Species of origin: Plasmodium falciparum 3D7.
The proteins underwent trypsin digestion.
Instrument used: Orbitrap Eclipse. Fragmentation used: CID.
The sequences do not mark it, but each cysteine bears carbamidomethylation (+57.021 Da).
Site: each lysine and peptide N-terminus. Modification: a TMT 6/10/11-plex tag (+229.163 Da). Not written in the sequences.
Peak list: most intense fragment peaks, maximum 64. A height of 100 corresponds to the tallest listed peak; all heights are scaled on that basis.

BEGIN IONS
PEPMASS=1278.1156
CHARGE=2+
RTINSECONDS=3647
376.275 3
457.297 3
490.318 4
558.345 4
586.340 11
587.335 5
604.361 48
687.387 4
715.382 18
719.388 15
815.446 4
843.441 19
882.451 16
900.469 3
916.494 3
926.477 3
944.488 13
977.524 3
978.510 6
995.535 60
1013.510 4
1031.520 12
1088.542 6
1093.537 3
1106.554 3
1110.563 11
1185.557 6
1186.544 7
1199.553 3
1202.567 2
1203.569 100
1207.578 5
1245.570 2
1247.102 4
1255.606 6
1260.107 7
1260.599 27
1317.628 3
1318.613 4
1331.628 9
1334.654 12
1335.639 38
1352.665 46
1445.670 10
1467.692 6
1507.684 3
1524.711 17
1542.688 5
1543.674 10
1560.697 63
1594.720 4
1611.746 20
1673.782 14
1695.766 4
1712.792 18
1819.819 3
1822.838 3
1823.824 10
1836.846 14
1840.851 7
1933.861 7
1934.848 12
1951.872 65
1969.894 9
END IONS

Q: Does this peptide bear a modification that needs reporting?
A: Nope.

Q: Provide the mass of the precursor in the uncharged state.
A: 2554.217 Da, from (m/z − 1.00728) × 2.

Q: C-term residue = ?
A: Lysine, K.

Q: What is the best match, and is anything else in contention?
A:
1. LNEEQTSGDQNDLYDNNK | confident, 99%

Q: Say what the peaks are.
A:
376.275 y1 +K
490.318 y2 +N
604.361 y3 +N
719.388 y4 +D
882.451 y5 +Y
995.535 y6 +L
1110.563 y7 +D
1352.665 y9 +QN
1467.692 y10 +D
1524.711 y11 +G
1611.746 y12 +S
1712.792 y13 +T
1840.851 y14 +Q
1969.894 y15 +E
457.297 b2 +LN
586.340 b3 +E
715.382 b4 +E
843.441 b5 +Q
944.488 b6 +T
1031.520 b7 +S
1088.542 b8 +G
1203.569 b9 +D
1331.628 b10 +Q
1445.670 b11 +N
1560.697 b12 +D
1673.782 b13 +L
1836.846 b14 +Y
1951.872 b15 +D
587.335 y3-17
977.524 y6-18
978.510 y6-17
1093.537 y7-17
1207.578 y8-17
1334.654 y9-18
1335.639 y9-17
1507.684 y11-17
1594.720 y12-17
1695.766 y13-17
1822.838 y14-18
1823.824 y14-17
926.477 b6-18
1013.510 b7-18
1185.557 b9-18
1186.544 b9-17
1542.688 b12-18
1543.674 b12-17
1819.819 b14-17
1933.861 b15-18
1934.848 b15-17
558.345 a3
687.387 a4
815.446 a5
916.494 a6

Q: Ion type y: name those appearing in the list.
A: y1, y2, y3, y4, y5, y6, y7, y9, y10, y11, y12, y13, y14 and y15.

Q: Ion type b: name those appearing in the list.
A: b2, b3, b4, b5, b6, b7, b8, b9, b10, b11, b12, b13, b14 and b15.

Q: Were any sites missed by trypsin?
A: Zero.